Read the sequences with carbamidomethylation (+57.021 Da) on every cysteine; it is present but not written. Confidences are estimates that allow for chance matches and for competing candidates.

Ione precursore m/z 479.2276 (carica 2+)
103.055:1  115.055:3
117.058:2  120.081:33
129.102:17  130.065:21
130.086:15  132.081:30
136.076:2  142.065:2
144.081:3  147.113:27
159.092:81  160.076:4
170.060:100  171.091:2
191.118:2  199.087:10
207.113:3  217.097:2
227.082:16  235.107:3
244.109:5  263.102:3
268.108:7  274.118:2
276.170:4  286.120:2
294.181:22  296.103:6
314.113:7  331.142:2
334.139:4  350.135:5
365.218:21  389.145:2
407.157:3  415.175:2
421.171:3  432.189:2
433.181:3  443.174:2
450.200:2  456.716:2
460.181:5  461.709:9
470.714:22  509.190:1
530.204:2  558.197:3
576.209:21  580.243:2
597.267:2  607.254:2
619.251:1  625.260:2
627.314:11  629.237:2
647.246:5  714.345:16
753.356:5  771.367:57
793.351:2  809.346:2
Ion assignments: 147.11 y(1); 294.18 y(2); 365.22 y(3); 627.31 y(5); 714.35 y(6); 771.37 y(7); 244.11 b(2); 331.14 b(3); 129.10 y(1)-H2O; 130.09 y(1)-NH3; 276.17 y(2)-H2O; 753.36 y(7)-H2O; 470.71 p-NH3 2+; 207.11 int SF-CO; 217.10 int SF-H2O; 235.11 int SF; 263.10 int FD; 334.14 int FDA; 350.14 int SFD; 407.16 int GSFD; 421.17 int SFDA; 120.08 immonium F; 159.09 immonium W
Peptide call: WGSFDAFK
Certainty: firm, 99%
Theoretical neutral mass: 956.4392 Da; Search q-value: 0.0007; Protein's organism: Burkholderia thailandensis

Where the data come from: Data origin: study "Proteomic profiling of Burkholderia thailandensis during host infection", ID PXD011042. The study's record names Homo sapiens and Burkholderia thailandensis. The study applies BONCAT labelling (azidonorleucine incorporated through an engineered methionyl-tRNA synthetase, then biotin click chemistry and streptavidin enrichment) to Burkholderia thailandensis. It profiles the bacterial proteome during infection of A549 human lung epithelial cells and compares it with bacterial monoculture in LB. Input lysates and enriched eluates were analysed, with three biological replicates per condition for the quantitative comparison. Sample conditions: extract: total lysate (input); fraction: gel band 9. Peptides were produced with trypsin as the protease. MS instrument: Q Exactive.